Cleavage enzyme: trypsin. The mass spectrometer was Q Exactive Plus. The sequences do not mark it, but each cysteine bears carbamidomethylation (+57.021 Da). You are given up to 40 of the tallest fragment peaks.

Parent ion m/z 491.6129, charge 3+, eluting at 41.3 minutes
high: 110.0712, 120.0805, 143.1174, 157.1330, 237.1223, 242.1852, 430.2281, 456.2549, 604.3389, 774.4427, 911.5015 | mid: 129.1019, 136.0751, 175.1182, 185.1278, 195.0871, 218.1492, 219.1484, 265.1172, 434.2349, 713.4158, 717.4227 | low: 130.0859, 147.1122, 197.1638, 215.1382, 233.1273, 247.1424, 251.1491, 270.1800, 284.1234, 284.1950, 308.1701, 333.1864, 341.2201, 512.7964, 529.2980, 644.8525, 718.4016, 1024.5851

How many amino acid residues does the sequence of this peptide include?
Residues: 14.

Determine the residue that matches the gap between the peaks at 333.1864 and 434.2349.
The residue matching the gap of 101.0485 is threonine (T), residue mass 101.0477.

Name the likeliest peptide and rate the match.
ALTYIHGIGLTSAR
P(correct): 99%
Competing matches: n/a

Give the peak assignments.
a2 157.1330, y8 774.4427, imm. H 110.0712, y9 2+ 456.2549, y6 604.3389, internal TY-CO 237.1223, y9 911.5015, b2 185.1278, imm. Y 136.0751, internal TY 265.1172, y1 175.1182, y4 434.2349, y7 717.4227, internal HG 195.0871, internal IH 251.1491, internal IHG 308.1701, internal LT 215.1382, y3 333.1864, y12 2+ 644.8525, y10 1024.5851, y10 2+ 512.7964, internal IGL 284.1950

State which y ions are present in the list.
y1, y3, y4, y6, y7, y8, y9, y10 and y12.

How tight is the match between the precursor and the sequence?
m/z calculated: 491.6122. Resulting error: +1.5 ppm.

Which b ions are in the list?
b2.